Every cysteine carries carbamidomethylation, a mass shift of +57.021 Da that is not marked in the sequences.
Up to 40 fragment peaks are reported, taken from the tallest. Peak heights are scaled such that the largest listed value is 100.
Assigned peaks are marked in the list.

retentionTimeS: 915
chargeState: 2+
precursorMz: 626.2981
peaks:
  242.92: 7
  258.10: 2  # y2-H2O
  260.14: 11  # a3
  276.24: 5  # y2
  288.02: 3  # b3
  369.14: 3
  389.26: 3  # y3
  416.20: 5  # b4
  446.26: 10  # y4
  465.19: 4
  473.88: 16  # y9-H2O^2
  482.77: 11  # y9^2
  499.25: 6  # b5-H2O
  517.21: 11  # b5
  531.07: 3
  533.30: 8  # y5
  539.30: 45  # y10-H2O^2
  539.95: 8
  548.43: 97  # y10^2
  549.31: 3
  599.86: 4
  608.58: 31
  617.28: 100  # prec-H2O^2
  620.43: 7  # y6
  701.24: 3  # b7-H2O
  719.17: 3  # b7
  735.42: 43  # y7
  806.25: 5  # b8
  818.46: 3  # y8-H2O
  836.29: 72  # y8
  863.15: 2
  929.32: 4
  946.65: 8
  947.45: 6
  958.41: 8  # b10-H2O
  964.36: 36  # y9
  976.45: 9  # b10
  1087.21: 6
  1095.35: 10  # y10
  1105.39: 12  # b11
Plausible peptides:
1. GVMQTDSSGLEK (99%)
Elemental formula: C50H86N14O21S
Precursor mass error: +0.3 ppm
Organism: Acetobacterium wieringae

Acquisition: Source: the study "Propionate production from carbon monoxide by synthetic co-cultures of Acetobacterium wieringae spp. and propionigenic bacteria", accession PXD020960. Organisms in this study: Acetobacterium wieringae and Anaerotignum neopropionicum DSM 3847. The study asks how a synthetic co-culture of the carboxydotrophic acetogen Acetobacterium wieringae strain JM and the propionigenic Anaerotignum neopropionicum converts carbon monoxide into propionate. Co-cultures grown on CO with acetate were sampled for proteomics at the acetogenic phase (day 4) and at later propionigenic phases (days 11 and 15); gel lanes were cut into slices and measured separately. Sample details: strain: Acetobacterium wieringae strain JM + Anaerotignum neopropionicum DSM 3847; material: cell pellet; treatment: carbon monoxide with 20 mM acetate; medium: basal medium with 1 mM formate, 0.1 g/L yeast extract, 20 mM acetate, CO/N2/CO2 (50:30:20) headspace; time: day 4; extract: SDS lysate, in-gel trypsin digest; fraction: gel slice 2. Digest: trypsin. Fragment spectra were generated by CID and measured on LTQ Orbitrap. Fragments were measured at unit resolution, so match them within 0.5 m/z.